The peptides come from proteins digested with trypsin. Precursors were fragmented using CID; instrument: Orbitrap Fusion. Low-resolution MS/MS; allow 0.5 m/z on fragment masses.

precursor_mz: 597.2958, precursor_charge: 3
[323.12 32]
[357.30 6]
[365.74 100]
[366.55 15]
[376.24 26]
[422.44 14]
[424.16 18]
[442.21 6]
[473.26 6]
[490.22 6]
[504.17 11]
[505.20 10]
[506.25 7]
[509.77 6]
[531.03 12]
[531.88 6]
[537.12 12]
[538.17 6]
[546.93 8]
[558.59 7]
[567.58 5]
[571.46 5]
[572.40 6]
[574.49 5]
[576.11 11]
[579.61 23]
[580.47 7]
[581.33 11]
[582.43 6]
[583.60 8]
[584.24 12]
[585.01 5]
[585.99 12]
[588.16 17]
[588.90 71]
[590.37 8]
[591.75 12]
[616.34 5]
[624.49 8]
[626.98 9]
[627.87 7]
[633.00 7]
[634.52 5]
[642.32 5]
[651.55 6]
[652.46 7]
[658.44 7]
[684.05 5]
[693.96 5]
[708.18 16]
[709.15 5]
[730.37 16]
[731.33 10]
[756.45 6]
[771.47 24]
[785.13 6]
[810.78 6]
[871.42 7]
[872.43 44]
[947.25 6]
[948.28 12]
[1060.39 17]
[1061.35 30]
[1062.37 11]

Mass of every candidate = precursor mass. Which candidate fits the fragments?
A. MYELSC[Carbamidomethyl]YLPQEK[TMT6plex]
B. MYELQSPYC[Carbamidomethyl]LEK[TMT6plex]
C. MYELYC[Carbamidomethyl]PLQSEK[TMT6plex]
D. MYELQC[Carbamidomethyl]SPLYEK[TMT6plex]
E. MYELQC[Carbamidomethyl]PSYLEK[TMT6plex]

MYELSC[Carbamidomethyl]YLPQEK[TMT6plex], candidate A.

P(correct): 99%
Fragment ions:
365.74: y4(2+)
376.24: y1
422.44: y5(2+)
424.16: b3
504.17: y6(2+)
531.03: b8(2+)
537.12: b4
579.61: b9(2+)
584.24: y7(2+)
616.34: y3-NH3
684.05: y9(2+)
708.18: b11(2+)
730.37: y4
731.33: y4 13C
947.25: b7
1060.39: b8